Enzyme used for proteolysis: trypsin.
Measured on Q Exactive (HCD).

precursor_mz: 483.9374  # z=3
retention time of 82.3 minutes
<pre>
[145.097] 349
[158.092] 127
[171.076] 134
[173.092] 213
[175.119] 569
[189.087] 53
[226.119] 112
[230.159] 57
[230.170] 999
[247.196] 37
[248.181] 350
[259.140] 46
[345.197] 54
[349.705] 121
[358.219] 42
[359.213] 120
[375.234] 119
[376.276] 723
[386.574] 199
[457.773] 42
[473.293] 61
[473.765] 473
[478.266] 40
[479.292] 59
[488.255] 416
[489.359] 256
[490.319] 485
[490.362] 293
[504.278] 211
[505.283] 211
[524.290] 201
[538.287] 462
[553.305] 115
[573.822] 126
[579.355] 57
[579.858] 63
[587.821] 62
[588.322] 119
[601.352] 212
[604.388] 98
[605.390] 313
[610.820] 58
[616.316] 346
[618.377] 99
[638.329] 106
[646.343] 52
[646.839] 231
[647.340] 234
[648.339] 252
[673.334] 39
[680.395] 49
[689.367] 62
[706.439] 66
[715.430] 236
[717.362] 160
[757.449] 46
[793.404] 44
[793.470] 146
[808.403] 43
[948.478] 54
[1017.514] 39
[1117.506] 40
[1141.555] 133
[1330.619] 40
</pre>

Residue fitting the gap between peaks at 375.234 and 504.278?
The spacing of 129.044 matches glutamate (E), whose residue mass is 129.043.

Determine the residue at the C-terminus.
Arginine (R)

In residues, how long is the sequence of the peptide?
8 residues in total.

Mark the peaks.
y1 at 175.12 | y3 at 375.23 | y4 at 504.28 | y7 2+ at 553.31 | b1 at 345.20 | b4 2+ at 473.77 | b5 2+ at 538.29 | b6 2+ at 587.82 | y1-NH3 at 158.09 | y2-NH3 at 259.14 | whole tag at 230.17

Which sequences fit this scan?
(tmt)-DK(tmt)EDEVTR, probability 95%

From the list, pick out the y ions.
y1, y3, y4 and y7.

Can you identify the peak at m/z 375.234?
m/z 375.234 corresponds to y3, i.e. the last 3 residues (VTR), charge 1+.

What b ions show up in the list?
b1, b4, b5 and b6.